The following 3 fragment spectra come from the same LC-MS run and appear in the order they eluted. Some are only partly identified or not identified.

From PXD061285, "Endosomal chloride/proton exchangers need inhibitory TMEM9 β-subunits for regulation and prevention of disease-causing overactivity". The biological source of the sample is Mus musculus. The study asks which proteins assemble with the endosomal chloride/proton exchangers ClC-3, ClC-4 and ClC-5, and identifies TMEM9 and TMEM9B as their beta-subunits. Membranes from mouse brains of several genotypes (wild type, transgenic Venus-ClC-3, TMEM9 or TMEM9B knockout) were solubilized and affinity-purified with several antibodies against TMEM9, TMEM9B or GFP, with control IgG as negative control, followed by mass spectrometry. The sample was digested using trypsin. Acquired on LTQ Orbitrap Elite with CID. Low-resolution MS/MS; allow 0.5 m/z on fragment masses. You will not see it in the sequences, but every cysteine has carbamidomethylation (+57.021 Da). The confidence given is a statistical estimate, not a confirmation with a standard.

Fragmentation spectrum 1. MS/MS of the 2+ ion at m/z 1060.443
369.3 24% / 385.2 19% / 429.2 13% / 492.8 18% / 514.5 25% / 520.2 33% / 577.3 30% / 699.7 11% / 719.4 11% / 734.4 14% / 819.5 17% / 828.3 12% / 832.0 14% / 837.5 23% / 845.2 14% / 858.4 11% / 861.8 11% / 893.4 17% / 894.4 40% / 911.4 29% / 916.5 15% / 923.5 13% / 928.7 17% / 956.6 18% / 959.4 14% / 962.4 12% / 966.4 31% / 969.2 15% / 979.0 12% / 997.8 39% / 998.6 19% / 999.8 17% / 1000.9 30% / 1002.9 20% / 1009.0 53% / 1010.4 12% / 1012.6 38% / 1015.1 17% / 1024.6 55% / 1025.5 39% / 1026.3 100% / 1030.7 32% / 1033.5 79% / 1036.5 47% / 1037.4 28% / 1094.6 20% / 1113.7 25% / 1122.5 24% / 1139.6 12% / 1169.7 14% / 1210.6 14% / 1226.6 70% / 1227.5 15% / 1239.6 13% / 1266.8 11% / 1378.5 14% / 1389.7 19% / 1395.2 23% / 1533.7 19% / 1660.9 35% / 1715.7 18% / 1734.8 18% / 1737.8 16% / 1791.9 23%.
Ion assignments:
369.3	b4-17
520.2	y6
577.3	y7
837.5	y10-17
893.4	y11-18
894.4	b10
911.4	y11
923.5	a11
998.6	y12
1122.5	b14
1226.6	y16
1227.5	y16 iso1
1389.7	y17
1533.7	y19
1734.8	y22
Top candidate: [Formyl]-GSRGGSGGSYGGGGSGGGYGGGSGSR
Estimated probability: 0.25
Alternative assignments: -
Neutral mass: 2118.871 Da

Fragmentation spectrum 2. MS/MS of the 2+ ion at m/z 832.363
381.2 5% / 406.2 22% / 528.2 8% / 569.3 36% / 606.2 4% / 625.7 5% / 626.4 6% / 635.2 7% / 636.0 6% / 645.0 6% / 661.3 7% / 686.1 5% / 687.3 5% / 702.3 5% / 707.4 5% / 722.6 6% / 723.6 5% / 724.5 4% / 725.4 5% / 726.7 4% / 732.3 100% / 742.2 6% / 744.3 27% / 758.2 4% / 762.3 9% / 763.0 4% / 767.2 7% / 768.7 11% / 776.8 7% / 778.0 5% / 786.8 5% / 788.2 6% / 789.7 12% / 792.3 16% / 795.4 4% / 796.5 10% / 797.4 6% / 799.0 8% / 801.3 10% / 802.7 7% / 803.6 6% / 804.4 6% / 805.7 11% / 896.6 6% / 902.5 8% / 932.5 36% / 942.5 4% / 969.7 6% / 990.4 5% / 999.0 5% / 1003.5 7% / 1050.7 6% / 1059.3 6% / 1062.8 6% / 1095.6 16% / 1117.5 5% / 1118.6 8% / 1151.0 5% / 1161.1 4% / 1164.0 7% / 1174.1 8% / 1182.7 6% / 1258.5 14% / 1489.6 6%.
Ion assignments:
406.2	y3
528.2	b5-18
569.3	y4
661.3	b6
732.3	y5
744.3	b7-18
762.3	b7
902.5	y7
932.5	b9
1003.5	y8
1095.6	b10
1118.6	y9
1258.5	b11
1489.6	b13
Top candidate: [Formyl]-SLTSEDTAVYYCAR
Estimated probability: 0.90
Alternative assignments: -
Modifications: formylation on the N-terminus | Explained intensity: 49% | Neutral mass: 1662.711 Da

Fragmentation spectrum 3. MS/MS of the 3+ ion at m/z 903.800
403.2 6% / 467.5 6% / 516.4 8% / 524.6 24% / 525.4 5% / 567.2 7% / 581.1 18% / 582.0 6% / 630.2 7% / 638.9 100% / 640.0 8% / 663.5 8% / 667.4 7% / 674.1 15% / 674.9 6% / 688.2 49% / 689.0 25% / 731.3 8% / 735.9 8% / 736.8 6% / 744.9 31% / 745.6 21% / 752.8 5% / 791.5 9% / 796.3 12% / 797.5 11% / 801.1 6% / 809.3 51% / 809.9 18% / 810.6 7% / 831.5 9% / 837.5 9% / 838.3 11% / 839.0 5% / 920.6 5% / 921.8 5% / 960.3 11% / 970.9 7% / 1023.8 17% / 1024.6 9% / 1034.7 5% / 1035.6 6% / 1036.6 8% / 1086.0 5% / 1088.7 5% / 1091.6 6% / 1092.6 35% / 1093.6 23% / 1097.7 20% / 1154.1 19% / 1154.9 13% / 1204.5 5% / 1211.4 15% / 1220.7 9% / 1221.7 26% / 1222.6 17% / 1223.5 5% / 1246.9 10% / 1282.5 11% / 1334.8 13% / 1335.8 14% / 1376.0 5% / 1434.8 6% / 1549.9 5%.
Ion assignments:
467.5	b8^2
667.4	b6
688.2	b12^2
744.9	b13^2
809.3	b14^2
831.5	y15^2
837.5	b15^2
1036.6	y9
1204.5	y11-18
1246.9	b22^2
1282.5	b23^2
1335.8	y12
1434.8	y13
Top candidate: IQVRLGEHN[Deamidated]INVLEGNEQFVNSAK
Estimated probability: 0.40
Alternative assignments: IQVRLGEHNIN[Deamidated]VLEGNEQFVNSAK, probability 0.20; IQ[Deamidated]VRLGEHNINVLEGNEQFVNSAK, probability 0.15; LQVRLGEHNIDVLEGGEQFIDAEK, probability 0.15
Neutral mass: 2708.378 Da